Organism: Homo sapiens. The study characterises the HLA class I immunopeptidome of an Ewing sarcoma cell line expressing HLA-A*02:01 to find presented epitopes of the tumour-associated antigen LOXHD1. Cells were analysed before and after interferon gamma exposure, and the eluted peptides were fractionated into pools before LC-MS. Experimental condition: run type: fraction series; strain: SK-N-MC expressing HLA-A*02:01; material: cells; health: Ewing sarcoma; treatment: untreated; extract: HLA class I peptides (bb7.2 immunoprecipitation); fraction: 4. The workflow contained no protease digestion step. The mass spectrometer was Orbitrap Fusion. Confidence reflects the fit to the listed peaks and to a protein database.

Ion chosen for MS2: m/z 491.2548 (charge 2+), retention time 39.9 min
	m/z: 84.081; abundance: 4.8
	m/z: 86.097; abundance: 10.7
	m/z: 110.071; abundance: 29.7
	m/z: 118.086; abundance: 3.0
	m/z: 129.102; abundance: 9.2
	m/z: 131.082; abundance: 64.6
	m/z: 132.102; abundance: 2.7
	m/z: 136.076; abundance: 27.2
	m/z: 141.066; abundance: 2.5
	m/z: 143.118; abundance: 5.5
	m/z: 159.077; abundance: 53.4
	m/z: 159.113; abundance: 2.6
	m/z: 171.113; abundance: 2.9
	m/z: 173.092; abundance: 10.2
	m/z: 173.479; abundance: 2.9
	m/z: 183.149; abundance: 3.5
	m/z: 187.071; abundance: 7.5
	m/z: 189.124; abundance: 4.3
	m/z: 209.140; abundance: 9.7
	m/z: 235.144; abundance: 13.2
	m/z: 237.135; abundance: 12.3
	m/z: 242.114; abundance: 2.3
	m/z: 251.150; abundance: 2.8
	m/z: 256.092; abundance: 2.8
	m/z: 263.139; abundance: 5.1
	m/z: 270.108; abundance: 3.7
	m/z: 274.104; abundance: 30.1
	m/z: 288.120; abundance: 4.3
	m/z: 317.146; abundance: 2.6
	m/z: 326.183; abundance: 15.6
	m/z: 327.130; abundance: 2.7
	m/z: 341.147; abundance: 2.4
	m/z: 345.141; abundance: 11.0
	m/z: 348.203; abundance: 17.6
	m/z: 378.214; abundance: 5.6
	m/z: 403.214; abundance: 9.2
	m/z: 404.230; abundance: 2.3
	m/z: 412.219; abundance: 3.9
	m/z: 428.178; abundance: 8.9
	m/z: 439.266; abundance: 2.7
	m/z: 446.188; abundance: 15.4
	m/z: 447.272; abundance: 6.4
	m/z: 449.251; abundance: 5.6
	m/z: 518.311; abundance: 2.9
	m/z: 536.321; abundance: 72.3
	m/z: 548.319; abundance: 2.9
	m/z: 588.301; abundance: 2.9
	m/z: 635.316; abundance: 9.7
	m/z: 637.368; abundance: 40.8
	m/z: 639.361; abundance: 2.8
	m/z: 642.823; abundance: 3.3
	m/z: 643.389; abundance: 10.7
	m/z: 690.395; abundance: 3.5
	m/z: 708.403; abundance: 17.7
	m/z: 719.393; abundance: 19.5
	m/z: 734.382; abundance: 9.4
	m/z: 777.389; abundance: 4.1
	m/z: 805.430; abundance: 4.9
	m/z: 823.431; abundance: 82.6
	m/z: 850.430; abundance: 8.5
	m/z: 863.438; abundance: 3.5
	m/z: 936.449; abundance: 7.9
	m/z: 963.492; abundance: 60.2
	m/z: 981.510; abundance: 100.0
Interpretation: SADATPLHVA (secure, 99%)
PTMs: none | Monoisotopic mass: 980.4927 Da | Precursor mass error: +2.4 ppm | Cleavages seen: 7 of 9 | From protein: Coiled-coil domain-containing protein R3HCC1L (R3HCC1L, Q7Z5L2) | Residues: 419-428 | Protein's organism: Homo sapiens | Neutral mass: 980.495 Da | Residues whose order the peaks leave open: S1-A2, V9-A10
Fragment ions:
	m/z: 84.081; abundance: 4.8; annotation: ?
	m/z: 86.097; abundance: 10.7; annotation: immonium L/I
	m/z: 110.071; abundance: 29.7; annotation: immonium H
	m/z: 118.086; abundance: 3.0; annotation: ?
	m/z: 129.102; abundance: 9.2; annotation: ?
	m/z: 131.082; abundance: 64.6; annotation: a2
	m/z: 132.102; abundance: 2.7; annotation: ?
	m/z: 136.076; abundance: 27.2; annotation: ?
	m/z: 141.066; abundance: 2.5; annotation: b2-H2O
	m/z: 143.118; abundance: 5.5; annotation: ?
	m/z: 159.077; abundance: 53.4; annotation: b2
	m/z: 159.113; abundance: 2.6; annotation: ?
	m/z: 171.113; abundance: 2.9; annotation: y2-H2O
	m/z: 173.092; abundance: 10.2; annotation: AT internal
	m/z: 173.479; abundance: 2.9; annotation: ?
	m/z: 183.149; abundance: 3.5; annotation: ?
	m/z: 187.071; abundance: 7.5; annotation: AD internal
	m/z: 189.124; abundance: 4.3; annotation: y2
	m/z: 209.140; abundance: 9.7; annotation: HV-CO internal
	m/z: 235.144; abundance: 13.2; annotation: ?
	m/z: 237.135; abundance: 12.3; annotation: HV internal
	m/z: 242.114; abundance: 2.3; annotation: ?
	m/z: 251.150; abundance: 2.8; annotation: LH internal
	m/z: 256.092; abundance: 2.8; annotation: b3-H2O
	m/z: 263.139; abundance: 5.1; annotation: ?
	m/z: 270.108; abundance: 3.7; annotation: DAT-H2O internal
	m/z: 274.104; abundance: 30.1; annotation: b3
	m/z: 288.120; abundance: 4.3; annotation: DAT internal
	m/z: 317.146; abundance: 2.6; annotation: a4
	m/z: 326.183; abundance: 15.6; annotation: y3
	m/z: 327.130; abundance: 2.7; annotation: b4-H2O
	m/z: 341.147; abundance: 2.4; annotation: ?
	m/z: 345.141; abundance: 11.0; annotation: b4
	m/z: 348.203; abundance: 17.6; annotation: PLH internal
	m/z: 378.214; abundance: 5.6; annotation: ?
	m/z: 403.214; abundance: 9.2; annotation: y8-H2O 2+
	m/z: 404.230; abundance: 2.3; annotation: ?
	m/z: 412.219; abundance: 3.9; annotation: y8 2+
	m/z: 428.178; abundance: 8.9; annotation: b5-H2O
	m/z: 439.266; abundance: 2.7; annotation: y4
	m/z: 446.188; abundance: 15.4; annotation: b5
	m/z: 447.272; abundance: 6.4; annotation: PLHV internal
	m/z: 449.251; abundance: 5.6; annotation: TPLH internal
	m/z: 518.311; abundance: 2.9; annotation: ?
	m/z: 536.321; abundance: 72.3; annotation: y5
	m/z: 548.319; abundance: 2.9; annotation: ?
	m/z: 588.301; abundance: 2.9; annotation: ?
	m/z: 635.316; abundance: 9.7; annotation: ?
	m/z: 637.368; abundance: 40.8; annotation: y6
	m/z: 639.361; abundance: 2.8; annotation: ?
	m/z: 642.823; abundance: 3.3; annotation: ?
	m/z: 643.389; abundance: 10.7; annotation: ?
	m/z: 690.395; abundance: 3.5; annotation: y7-H2O
	m/z: 708.403; abundance: 17.7; annotation: y7
	m/z: 719.393; abundance: 19.5; annotation: ?
	m/z: 734.382; abundance: 9.4; annotation: ?
	m/z: 777.389; abundance: 4.1; annotation: ?
	m/z: 805.430; abundance: 4.9; annotation: ?
	m/z: 823.431; abundance: 82.6; annotation: y8
	m/z: 850.430; abundance: 8.5; annotation: ?
	m/z: 863.438; abundance: 3.5; annotation: ?
	m/z: 936.449; abundance: 7.9; annotation: ?
	m/z: 963.492; abundance: 60.2; annotation: ?
	m/z: 981.510; abundance: 100.0; annotation: ?